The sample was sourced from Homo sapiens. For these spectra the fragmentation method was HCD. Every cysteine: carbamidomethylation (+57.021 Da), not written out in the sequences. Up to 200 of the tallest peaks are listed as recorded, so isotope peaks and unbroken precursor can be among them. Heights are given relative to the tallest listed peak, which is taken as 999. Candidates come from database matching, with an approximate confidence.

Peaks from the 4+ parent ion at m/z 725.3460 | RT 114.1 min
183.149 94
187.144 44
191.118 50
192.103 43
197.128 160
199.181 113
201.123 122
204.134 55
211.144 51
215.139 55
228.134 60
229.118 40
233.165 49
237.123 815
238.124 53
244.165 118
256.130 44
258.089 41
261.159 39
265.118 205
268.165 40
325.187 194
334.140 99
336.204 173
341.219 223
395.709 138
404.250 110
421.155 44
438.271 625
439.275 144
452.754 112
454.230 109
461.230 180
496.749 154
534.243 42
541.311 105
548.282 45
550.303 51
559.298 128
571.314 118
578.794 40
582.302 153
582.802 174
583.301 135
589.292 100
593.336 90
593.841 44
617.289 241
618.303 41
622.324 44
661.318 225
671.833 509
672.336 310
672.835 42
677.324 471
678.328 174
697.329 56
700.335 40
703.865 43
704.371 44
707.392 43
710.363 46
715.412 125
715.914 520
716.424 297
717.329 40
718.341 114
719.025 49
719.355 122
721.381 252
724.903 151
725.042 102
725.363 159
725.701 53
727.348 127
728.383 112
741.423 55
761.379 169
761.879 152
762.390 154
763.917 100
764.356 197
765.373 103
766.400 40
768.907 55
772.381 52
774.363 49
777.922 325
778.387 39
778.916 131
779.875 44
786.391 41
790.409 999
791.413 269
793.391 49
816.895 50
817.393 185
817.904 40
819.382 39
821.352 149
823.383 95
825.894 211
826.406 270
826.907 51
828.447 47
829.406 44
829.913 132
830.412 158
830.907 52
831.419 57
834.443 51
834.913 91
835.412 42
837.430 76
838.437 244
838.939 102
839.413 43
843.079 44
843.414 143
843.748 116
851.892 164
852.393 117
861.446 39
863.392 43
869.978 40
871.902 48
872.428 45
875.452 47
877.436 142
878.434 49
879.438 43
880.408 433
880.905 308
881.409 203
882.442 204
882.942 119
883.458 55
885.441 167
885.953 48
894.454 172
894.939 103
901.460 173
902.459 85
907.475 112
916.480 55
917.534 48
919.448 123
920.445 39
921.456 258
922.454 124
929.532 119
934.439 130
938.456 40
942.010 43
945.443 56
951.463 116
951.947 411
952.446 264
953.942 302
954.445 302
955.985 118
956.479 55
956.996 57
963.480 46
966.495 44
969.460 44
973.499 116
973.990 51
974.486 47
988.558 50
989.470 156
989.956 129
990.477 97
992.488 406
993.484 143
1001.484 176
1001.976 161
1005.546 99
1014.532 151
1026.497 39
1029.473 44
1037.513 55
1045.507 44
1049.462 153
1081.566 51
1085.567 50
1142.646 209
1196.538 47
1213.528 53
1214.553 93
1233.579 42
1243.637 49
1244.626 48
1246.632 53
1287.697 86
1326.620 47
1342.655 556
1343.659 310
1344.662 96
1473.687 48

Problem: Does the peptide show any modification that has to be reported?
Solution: The answer is yes: deamidation on Q6.

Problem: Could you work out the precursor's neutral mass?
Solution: The expression (m/z − 1.00728) × 4 evaluates to 2897.355 Da.

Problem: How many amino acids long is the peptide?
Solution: 27 residues.

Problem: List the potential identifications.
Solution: HVVPDQ(+0.98)LMAFGGSSEPCALCSLHSIGK (confidence 0.99)

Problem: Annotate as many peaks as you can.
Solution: 204.134 y_2; 336.204 b_3; 395.709 b_7^2+; 404.250 y_4; 461.230 b_8^2+; 496.749 b_9^2+; 541.311 y_5; 548.282 b_5; 618.303 b_12-H2O^2+; 671.833 y_12^2+; 672.336 y_12^2+ isotope; 672.835 y_12^2+ 2nd isotope; 677.324 b_6; 678.328 b_6 isotope; 727.348 y_13-H2O^2+; 741.423 y_7; 779.875 y_14^2+; 790.409 b_7; 791.413 b_7 isotope; 823.383 y_15^2+; 851.892 y_16^2+; 852.393 y_16^2+ isotope; 871.902 y_17-NH3^2+; 880.408 y_17^2+; 880.905 y_17^2+ isotope; 881.409 y_17^2+ 2nd isotope; 883.458 y_8-H2O; 901.460 y_8; 902.459 y_8 isotope; 921.456 b_8; 922.454 b_8 isotope; 945.443 y_18-NH3^2+; 953.942 y_18^2+; 954.445 y_18^2+ isotope; 989.470 y_19^2+; 992.488 b_9; 993.484 b_9 isotope; 1014.532 y_9; 1085.567 y_10; 1233.579 y_23^2+; 1342.655 y_12; 1343.659 y_12 isotope; 1344.662 y_12 2nd isotope